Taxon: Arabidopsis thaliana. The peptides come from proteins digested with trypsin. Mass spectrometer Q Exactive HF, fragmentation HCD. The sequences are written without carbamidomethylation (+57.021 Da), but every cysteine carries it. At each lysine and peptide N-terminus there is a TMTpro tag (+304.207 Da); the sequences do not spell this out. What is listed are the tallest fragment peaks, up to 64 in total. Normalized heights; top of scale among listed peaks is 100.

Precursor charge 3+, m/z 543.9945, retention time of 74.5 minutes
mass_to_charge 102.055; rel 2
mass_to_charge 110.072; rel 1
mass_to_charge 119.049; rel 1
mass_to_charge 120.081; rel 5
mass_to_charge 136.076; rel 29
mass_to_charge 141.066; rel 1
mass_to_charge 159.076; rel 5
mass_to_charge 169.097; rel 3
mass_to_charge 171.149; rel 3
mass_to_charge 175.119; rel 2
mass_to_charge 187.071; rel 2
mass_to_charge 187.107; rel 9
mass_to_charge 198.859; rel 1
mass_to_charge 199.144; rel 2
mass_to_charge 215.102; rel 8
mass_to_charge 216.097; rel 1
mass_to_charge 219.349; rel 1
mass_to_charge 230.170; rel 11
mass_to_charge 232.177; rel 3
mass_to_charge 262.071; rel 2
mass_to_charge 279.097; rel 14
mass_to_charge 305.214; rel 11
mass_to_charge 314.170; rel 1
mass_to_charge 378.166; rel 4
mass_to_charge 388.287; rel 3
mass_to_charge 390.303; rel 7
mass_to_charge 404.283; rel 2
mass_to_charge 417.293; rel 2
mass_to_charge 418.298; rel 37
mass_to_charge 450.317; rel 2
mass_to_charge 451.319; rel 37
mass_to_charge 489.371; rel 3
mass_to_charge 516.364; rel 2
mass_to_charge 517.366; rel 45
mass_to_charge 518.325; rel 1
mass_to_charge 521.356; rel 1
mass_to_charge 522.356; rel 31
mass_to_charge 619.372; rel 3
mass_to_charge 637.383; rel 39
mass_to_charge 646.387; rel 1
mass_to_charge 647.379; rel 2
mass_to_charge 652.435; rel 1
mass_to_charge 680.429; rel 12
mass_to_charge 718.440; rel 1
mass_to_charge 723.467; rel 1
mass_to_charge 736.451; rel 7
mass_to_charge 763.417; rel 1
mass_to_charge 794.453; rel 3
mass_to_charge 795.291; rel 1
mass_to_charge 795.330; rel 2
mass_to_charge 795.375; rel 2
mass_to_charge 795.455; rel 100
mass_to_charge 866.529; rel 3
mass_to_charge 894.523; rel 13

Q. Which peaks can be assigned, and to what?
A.
ion	m/z
y1	451.319
y2	522.356
y3	637.383
y4	736.451
b1	418.298
b2	517.366
b3	680.429
b4	795.455
b5	894.523
y3-H2O	619.372
y4-H2O	718.440
a1	390.303
a2	489.371
a3	652.435
a5	866.529
internal DA-CO	159.076
internal VV-CO	171.149
internal DA	187.071
internal DV-CO	187.107
internal VV	199.144
internal DV	215.102
internal YD	279.097
internal DVV	314.170
internal VYD	378.166
immonium Y	136.076
cleaved tag	305.214

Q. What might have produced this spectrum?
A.
1) LVYDVVDAK (prob. 99%)

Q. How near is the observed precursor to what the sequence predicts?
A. The error is -1.1 ppm, given a calculated m/z of 543.9951.

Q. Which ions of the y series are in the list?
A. y1, y2, y3 and y4.

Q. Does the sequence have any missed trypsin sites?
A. It has none.